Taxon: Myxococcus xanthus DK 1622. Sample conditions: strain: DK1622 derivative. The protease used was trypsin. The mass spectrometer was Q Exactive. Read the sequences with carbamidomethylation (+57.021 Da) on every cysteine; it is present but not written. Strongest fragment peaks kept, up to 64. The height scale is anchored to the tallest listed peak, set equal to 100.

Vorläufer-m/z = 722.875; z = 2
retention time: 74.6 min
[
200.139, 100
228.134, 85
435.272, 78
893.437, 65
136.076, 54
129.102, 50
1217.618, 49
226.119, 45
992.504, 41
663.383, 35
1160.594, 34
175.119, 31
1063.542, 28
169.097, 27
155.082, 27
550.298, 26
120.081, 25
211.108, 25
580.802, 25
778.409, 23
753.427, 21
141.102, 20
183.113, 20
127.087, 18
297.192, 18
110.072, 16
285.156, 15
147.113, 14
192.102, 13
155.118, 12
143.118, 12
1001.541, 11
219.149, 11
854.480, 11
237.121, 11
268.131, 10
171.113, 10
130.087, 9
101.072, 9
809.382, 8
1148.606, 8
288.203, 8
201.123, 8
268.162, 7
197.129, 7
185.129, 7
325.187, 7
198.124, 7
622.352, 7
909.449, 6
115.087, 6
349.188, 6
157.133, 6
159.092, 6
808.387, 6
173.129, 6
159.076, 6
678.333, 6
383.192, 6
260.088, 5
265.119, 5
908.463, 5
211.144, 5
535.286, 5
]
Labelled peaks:
  175.12 y1 +R
  288.20 y2 +I
  435.27 y3 +F
  550.30 y4 +N(deam)
  663.38 y5 +L
  778.41 y6 +D
  893.44 y7 +D
  992.50 y8 +V
  1063.54 y9 +A
  1160.59 y10 +P
  580.80 y10²⁺
  1217.62 y11 +G
  228.13 b2 +NL
  285.16 b3 +G
  211.11 b2-NH3
  268.13 b3-NH3
  535.29 b6-NH3
  200.14 a2
  127.09 internal GP-CO
  141.10 internal PA-CO
  143.12 internal LG-CO
  155.08 internal GP
  169.10 internal PA
  171.11 internal LG
  226.12 internal GPA
  325.19 internal GPAV
  383.19 internal PAVD
  120.08 F immonium
Possible peptides: {"NLGPAVDDLN(deam)FIR": "secure"}
Mods: deamidation on N10 | Molecular formula: C64H101N17O21 | Monoisotopic mass: 1443.7358 Da | Intensity explained: 68% | Source protein: Lipoprotein (MXAN_4747, Q1D364) | Protein positions: 361-373 | Order not fixed by the main ion series: N1-L2